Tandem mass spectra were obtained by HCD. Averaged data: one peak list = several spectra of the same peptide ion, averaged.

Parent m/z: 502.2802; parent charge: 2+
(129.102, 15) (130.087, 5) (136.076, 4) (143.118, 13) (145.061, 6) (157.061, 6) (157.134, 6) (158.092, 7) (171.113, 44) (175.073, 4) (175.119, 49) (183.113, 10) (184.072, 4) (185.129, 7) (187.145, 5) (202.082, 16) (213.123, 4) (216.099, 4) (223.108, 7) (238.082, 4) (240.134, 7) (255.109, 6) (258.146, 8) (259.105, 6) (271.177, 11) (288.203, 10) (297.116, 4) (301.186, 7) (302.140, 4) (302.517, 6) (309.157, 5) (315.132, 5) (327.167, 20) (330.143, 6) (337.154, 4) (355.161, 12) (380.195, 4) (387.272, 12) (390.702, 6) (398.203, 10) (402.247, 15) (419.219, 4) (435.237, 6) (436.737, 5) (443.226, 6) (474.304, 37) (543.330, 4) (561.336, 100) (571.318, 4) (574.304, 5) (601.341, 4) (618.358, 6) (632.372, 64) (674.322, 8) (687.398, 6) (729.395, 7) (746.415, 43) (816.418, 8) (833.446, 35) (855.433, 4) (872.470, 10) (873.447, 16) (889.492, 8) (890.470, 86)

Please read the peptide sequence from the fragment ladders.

The precursor ion (m/z 502.2802, charge 2+) has a neutral mass of 1002.546 Da.

The y ions, taken from the C-terminus, build up from water plus a proton (19.018):
y1 175.119: +156.101 = R
y2 288.203: +113.084 = L/I
y3 387.272: +99.069 = V
y4 474.304: +87.032 = S
y5 561.336: +87.032 = S
y6 632.372: +71.036 = A
y7 746.415: +114.043 = N
y8 833.446: +87.031 = S
y9 890.470: +57.024 = G
Step from the last y ion to MH+: 113.08 = L/I

b ions in order from the N-terminus, measured from a proton (1.007):
b2 171.113: +170.106 = a gap that may be A + V, or G + L/I (this step gives no order)
b3 258.146: +87.033 = S
b5 443.226: +185.080 = a gap that may be A + N, or G + Q (this step gives no order)

Peptide matched to the spectrum: LGSNASSVIR, computed mass 1002.546 Da. Note that the steps do not separate L from I.

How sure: 0.99
Explained peaks: 143.118 = a2+, 145.061 = int(GS), 157.061 = int(SS-H2O), 158.092 = y1-NH3+, 171.113 = b2+, 175.073 = int(SS), 175.119 = y1+, 184.072 = int(SN-H2O), 202.082 = int(SN), 240.134 = b3-H2O+, 258.146 = b3+, 259.105 = int(GSN), 271.177 = y2-NH3+, 288.203 = y2+, 330.143 = int(GSNA), 355.161 = b4-NH3+, 387.272 = y3+, 436.737 = y9-H2O++, 443.226 = b5+, 474.304 = y4+, 543.330 = y5-H2O+, 561.336 = y5+, 632.372 = y6+, 729.395 = y7-NH3+, 746.415 = y7+, 816.418 = y8-NH3+, 833.446 = y8+, 873.447 = y9-NH3+, 890.470 = y9+